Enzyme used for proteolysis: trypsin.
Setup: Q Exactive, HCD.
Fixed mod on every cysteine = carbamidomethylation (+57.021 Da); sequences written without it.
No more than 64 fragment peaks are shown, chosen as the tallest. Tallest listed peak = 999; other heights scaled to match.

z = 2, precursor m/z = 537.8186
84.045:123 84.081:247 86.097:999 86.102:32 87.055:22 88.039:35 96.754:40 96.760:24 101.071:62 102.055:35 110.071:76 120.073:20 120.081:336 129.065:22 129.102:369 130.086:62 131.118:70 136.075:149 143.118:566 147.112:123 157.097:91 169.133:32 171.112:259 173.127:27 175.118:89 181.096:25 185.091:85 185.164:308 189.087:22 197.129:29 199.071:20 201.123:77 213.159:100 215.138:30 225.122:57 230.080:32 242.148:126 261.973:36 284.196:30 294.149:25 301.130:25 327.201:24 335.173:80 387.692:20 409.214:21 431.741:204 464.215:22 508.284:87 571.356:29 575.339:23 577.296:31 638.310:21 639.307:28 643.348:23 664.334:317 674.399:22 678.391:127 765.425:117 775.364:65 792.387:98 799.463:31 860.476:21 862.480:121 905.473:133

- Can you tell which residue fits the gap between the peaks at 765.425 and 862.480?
  The two peaks differ by 97.055; this matches proline (P), residue mass 97.053.

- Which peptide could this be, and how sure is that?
  LVPSGIVYAR (0.99)

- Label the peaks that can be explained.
  immonium L/I 86.097
a2 185.164
y8^2+ 431.741
immonium Y 136.075
y6 678.391
y8 862.480
y7 765.425
b2 213.159
y1 175.118
y4 508.284
y3 409.214
Apparently also in the isolation window: AVLQSLEGMK (2+), giving y1 147.112, b2 171.112, b3 284.196, y3 335.173, y4 464.215, y5 577.296, y6 664.334, y7 792.387, y8 905.473